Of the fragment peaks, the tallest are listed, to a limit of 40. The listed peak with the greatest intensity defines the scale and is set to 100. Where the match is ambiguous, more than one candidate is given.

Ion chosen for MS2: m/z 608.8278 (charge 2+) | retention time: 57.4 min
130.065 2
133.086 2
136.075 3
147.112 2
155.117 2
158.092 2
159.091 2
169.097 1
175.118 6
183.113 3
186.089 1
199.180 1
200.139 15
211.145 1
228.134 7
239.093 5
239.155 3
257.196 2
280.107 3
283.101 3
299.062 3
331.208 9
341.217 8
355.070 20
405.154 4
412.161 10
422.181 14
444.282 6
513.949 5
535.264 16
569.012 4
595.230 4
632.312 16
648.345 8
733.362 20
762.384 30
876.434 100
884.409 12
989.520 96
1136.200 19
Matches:
  NLLNNLIC(cam)SR | confident, 99%
Mods: carbamidomethylation on C8 | Theoretical neutral mass: 1215.6394 Da | Mass error: +1.4 ppm | Bond coverage: 7 of 9 | From protein: Small ribosomal subunit protein uS2c (rps2, A0A218N8X3) | Location: 561-570 | Protein's organism: Chlamydomonas reinhardtii | Neutral mass: 1215.641 Da | Residues the ladder does not order: N1-L2, C8-S9
Peaks accounted for:
175.12: y1 +R
422.18: y3 +C(cam)S
535.26: y4 +I
648.35: y5 +L
762.38: y6 +N
876.43: y7 +N
989.52: y8 +L
228.13: b2 +NL
341.22: b3 +L
158.09: y1-NH3
405.15: y3-NH3
200.14: a2

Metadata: Sample: Chlamydomonas reinhardtii. Recorded for this sample: material: cells, membrane-enriched pellet; treatment: UV-B; time: 16 h; medium: High Salt Medium. The proteins had been digested by trypsin. The instrument was Q Exactive HF.